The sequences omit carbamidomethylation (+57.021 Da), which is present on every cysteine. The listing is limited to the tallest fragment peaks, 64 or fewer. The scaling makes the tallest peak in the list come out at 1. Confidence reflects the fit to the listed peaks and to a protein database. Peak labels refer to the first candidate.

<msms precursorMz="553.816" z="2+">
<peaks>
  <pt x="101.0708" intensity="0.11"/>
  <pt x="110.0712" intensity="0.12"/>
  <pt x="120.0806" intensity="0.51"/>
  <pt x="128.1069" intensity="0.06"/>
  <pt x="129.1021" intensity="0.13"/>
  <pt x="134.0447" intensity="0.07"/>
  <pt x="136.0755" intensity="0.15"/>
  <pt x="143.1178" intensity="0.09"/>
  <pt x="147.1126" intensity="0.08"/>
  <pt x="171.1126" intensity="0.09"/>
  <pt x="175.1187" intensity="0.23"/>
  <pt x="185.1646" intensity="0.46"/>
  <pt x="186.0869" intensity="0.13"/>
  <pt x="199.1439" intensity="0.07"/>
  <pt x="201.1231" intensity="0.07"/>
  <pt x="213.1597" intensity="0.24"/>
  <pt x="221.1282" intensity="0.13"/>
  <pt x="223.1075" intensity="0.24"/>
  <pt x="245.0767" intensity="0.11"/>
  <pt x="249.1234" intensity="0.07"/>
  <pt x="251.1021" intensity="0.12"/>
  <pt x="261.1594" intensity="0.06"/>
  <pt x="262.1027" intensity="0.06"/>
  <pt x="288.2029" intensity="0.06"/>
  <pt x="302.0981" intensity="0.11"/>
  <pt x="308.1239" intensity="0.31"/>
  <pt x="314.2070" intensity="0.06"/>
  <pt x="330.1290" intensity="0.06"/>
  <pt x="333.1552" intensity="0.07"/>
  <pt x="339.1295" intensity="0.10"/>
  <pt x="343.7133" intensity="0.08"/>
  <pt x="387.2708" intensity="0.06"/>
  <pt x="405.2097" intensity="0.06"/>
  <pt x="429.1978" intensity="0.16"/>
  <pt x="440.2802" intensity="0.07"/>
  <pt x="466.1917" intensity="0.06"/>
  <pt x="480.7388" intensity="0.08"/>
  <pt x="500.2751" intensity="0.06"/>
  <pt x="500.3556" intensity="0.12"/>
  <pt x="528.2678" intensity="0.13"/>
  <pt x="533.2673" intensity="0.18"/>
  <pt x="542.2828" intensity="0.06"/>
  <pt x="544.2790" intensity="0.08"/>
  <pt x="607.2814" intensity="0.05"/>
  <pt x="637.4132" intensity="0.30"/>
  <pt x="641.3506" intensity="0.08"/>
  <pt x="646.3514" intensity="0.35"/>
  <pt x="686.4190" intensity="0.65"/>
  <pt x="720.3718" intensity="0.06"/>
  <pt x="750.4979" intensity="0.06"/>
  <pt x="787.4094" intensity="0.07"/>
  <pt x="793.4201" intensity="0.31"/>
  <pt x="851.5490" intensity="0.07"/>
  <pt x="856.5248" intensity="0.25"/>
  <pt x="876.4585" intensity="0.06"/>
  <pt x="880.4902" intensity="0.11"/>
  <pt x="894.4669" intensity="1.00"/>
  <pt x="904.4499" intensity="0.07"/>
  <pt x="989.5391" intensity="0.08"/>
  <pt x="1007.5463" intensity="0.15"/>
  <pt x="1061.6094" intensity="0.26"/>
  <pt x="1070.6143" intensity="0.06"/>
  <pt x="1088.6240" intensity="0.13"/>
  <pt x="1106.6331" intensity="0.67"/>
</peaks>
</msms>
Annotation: 175.1187 y1 +R, 405.2097 y3 +TE, 533.2673 y4 +Q, 646.3514 y5 +L, 793.4201 y6 +F, 894.4669 y7 +T, 1007.5463 y8 +L, 213.1597 b2 +VL, 314.2070 b3 +T, 876.4585 y7-H2O, 989.5391 y8-H2O, 185.1646 a2, 101.0708 imm Q, 120.0806 imm F
Leading candidate: VLTFLQTER (99%)
Modified residues: none
Calculated monoisotopic mass: 1105.6132 Da
Bonds covered: 7 of 8
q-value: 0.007
Measured neutral mass: 1105.617 Da

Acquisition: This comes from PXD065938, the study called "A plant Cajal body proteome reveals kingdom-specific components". organism=Nicotiana benthamiana. Conditions of this sample: material: leaf nuclear fractions and isolated Cajal bodies; extract: fluorescence-activated sorted nuclei and particles, crosslink reversed; method: label-free, Orbitrap Exploris 480, top20 HCD; pooled peak list. The protease used was trypsin. Charge deconvolution was applied to those fragments whose charge was readable.